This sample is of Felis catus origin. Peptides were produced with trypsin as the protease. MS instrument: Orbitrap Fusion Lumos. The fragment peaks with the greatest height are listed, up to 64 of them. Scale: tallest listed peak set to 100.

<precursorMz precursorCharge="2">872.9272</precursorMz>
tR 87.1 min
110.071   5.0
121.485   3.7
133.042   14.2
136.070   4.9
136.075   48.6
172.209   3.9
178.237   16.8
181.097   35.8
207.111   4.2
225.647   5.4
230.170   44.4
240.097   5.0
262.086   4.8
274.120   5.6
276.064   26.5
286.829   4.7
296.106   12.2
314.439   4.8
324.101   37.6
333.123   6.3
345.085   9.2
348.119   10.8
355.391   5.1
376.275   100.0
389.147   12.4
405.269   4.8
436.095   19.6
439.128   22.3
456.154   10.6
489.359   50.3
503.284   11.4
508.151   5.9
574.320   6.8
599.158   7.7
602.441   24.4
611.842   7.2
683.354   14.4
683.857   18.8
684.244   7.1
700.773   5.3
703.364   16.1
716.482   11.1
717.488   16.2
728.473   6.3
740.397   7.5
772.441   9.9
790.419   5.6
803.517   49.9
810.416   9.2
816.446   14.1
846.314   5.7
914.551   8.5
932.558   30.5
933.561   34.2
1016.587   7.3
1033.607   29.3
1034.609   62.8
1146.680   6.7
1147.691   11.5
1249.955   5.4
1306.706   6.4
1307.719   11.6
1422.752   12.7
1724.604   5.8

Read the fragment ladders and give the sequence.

For the precursor at m/z 872.9272 in charge state 2+, the neutral mass is 1743.840 Da.

y-ion series, C-terminus onward, starting at 19.018 (water plus a proton):
y1 376.275: +357.257 = K(+229.16)
y2 489.359: +113.084 = L/I
y3 602.441: +113.082 = L/I
y4 716.482: +114.041 = N
y5 803.517: +87.035 = S
y6 932.558: +129.041 = E
y7 1033.607: +101.049 = T
y8 1146.680: +113.073 = L/I
From the last y ion to the whole peptide (MH+): 598.17 = an unread stretch

b ladder from the N-terminus, baseline proton = 1.007:
b2 324.101: +323.094 = a gap that fits C(+57.02) + Y (order open)
b3 439.128: +115.027 = D
b4 599.158: +160.030 = C(+57.02)

From these steps alone: (323.094 Da)DC(+57.02)LTESNLLK(+229.16). Each L may be isoleucine.

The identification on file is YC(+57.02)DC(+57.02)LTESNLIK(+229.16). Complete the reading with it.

323.094 = YC(+57.02) (calculated 323.094)
Its calculated mass is 1743.837 Da, and the precursor gives 1743.840.

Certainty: 99%
Peak annotations: 376.275 (y1), 489.359 (y2), 803.517 (y5), 136.075 (imm(Y)), 230.170 (whole tag), 324.101 (b2), 933.561 (y6 iso1), 932.558 (y6), 1033.607 (y7), 276.064 (internal C(+57.02)D), 602.441 (y3), 439.128 (b3), 436.095 (internal C(+57.02)DC(+57.02)), 133.042 (imm(C(cam))), 389.147 (internal DC(+57.02)L), 296.106 (a2), 716.482 (y4), 914.551 (y6-H2O), 599.158 (b4), 1016.587 (y7-NH3), 1146.680 (y8), 274.120 (internal C(+57.02)L)